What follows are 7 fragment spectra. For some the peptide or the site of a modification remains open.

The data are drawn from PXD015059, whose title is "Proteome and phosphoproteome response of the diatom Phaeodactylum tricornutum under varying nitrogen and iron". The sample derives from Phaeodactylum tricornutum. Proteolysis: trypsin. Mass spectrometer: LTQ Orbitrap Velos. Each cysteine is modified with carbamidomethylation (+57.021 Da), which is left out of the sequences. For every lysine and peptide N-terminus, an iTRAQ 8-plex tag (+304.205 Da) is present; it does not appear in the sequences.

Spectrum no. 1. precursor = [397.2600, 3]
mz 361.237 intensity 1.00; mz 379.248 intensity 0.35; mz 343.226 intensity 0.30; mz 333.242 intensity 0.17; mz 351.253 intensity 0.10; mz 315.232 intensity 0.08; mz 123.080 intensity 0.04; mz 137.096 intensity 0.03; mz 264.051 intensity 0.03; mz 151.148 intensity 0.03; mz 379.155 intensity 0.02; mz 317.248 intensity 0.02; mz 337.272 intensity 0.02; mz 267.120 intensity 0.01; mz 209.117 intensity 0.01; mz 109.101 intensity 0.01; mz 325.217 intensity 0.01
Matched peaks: -
Best hit: unidentified
Neutral mass: 1188.758 Da

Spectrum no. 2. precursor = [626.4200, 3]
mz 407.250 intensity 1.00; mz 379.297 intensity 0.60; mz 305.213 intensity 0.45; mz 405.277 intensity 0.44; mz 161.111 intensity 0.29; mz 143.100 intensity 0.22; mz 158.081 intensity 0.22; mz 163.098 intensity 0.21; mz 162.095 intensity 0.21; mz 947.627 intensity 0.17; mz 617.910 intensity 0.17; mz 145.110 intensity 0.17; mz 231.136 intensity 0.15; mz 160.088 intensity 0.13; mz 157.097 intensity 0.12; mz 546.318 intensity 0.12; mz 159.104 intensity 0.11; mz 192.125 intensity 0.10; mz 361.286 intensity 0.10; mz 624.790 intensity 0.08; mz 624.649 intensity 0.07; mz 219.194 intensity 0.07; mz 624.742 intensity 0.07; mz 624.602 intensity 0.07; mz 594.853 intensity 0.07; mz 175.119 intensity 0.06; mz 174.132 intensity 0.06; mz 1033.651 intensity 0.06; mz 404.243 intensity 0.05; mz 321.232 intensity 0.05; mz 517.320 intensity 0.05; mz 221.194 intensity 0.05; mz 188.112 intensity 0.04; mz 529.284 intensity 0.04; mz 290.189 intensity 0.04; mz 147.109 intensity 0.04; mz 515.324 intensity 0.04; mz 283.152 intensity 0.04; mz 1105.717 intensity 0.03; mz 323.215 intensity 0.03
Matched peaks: -
Best hit: unassigned
Neutral mass: 1876.238 Da

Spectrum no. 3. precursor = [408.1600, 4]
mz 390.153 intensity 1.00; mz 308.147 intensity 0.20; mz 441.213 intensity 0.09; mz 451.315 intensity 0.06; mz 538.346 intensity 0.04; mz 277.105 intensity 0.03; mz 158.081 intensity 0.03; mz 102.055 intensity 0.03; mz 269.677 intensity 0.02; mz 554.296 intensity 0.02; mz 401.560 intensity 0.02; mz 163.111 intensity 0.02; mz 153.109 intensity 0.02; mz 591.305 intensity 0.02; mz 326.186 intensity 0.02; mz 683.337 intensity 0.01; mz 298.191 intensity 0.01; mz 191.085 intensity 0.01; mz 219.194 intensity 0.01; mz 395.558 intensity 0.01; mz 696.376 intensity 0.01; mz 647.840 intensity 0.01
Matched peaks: -
Best hit: not identified
Neutral mass: 1628.611 Da

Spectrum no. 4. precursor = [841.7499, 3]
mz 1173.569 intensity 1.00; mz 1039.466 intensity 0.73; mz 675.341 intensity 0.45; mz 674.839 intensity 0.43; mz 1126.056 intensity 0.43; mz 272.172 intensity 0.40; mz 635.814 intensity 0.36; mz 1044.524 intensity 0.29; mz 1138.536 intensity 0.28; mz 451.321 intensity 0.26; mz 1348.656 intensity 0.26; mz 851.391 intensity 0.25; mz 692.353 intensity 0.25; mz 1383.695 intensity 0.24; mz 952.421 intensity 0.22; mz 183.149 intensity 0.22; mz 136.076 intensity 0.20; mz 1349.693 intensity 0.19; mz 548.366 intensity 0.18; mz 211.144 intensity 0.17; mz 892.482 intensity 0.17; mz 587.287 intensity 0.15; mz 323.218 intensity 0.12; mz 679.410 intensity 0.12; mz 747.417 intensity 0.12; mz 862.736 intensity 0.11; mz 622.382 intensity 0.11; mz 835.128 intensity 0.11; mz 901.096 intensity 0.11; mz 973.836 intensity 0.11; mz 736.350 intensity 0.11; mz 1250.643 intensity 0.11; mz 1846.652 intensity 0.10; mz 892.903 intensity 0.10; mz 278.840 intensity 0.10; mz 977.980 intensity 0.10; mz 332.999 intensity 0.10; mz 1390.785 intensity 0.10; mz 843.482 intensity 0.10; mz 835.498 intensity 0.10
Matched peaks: -
Best hit: not identified
Neutral mass: 2522.228 Da

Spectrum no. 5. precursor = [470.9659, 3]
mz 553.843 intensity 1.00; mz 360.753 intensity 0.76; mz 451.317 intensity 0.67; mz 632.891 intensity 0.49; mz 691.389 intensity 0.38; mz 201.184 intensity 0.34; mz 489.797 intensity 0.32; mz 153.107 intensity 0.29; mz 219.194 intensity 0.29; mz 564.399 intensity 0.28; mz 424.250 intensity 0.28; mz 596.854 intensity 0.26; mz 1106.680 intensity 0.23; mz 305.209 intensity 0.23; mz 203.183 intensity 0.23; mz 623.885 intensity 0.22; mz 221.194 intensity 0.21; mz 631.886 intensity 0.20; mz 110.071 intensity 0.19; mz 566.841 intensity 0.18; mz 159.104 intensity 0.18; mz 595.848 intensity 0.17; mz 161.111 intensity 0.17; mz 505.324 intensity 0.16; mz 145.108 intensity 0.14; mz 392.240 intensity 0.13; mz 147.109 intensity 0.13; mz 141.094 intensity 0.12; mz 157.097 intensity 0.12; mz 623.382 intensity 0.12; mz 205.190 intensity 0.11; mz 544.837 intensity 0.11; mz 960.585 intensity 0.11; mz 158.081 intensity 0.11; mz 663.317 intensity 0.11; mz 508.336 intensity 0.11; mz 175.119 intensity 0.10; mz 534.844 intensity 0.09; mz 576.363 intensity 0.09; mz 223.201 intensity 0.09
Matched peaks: 305.209 is whole tag; 360.753 is y3++; 392.240 is b1; 424.250 is b5++; 451.317 is y1; 505.324 is b2; 564.399 is y2; 576.363 is b3; 691.389 is b4; 960.585 is b6
Best hit: SLADRLK (90%)
Elemental formula: C48[13C]14H111N17[15N]2O17
Calculated mass: 1409.8816 Da
Mass error: -4.0 ppm
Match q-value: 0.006
Taxon: Phaeodactylum tricornutum
Neutral mass: 1409.876 Da
Residues the ladder does not order: none

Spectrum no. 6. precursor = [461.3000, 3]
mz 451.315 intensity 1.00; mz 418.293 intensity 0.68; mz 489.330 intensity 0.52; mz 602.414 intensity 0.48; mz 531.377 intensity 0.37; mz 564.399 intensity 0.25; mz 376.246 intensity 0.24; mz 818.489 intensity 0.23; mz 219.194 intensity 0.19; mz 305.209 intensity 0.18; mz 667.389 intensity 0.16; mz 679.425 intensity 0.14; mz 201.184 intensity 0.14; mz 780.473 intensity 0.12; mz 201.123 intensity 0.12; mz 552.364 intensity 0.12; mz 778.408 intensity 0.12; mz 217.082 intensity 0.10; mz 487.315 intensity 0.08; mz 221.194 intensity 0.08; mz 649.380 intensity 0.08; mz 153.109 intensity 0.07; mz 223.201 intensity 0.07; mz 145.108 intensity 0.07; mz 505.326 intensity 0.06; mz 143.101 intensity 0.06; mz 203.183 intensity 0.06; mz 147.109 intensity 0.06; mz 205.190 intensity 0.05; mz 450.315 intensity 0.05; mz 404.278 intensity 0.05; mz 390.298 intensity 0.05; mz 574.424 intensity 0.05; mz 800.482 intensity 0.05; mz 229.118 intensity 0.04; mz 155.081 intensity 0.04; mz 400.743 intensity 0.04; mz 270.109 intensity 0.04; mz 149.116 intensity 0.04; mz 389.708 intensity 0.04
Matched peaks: 201.123 is internal DL-CO; 217.082 is internal TD; 229.118 is internal DL; 305.209 is whole tag; 390.298 is a1; 418.293 is b1; 451.315 is y1; 489.330 is b2; 564.399 is y2; 574.424 is a3; 602.414 is b3; 679.425 is y3; 780.473 is y4; 800.482 is b5-H2O; 818.489 is b5
Best hit: LALTDLK (85%)
Elemental formula: C49[13C]14H112N14[15N]2O17
Calculated mass: 1380.8802 Da
Mass error: -1.4 ppm
Neutral mass: 1380.878 Da
Residues the ladder does not order: none

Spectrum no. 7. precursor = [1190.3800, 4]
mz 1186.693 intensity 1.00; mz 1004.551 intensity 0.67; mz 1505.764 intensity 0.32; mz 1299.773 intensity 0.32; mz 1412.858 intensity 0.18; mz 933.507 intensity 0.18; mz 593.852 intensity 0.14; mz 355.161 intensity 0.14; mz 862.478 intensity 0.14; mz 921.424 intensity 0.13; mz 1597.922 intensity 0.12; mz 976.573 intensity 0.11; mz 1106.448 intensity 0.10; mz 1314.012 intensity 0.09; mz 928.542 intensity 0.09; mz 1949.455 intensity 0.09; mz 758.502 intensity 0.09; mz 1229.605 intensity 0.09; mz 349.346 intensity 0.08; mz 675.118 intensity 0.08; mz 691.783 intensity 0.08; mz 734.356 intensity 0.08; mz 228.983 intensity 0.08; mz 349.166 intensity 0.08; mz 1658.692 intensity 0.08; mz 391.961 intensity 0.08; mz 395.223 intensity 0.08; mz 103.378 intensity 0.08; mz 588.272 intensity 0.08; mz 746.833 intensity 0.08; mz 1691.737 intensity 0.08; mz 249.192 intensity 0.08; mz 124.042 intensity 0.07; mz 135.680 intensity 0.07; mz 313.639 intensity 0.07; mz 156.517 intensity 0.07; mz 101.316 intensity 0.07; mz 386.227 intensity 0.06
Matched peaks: 355.161 is internal PQE; 593.852 is y10++; 862.478 is b5; 933.507 is b6; 976.573 is y8; 1004.551 is b7; 1186.693 is y10; 1299.773 is y11; 1412.858 is y12; 1505.764 is b11; 1597.922 is y14
Best hit: TELDVAAPQEFPNDM(+15.99)IFEQDPIQIVNAILPLYLNGQILR (60%)
Neutral mass: 4757.491 Da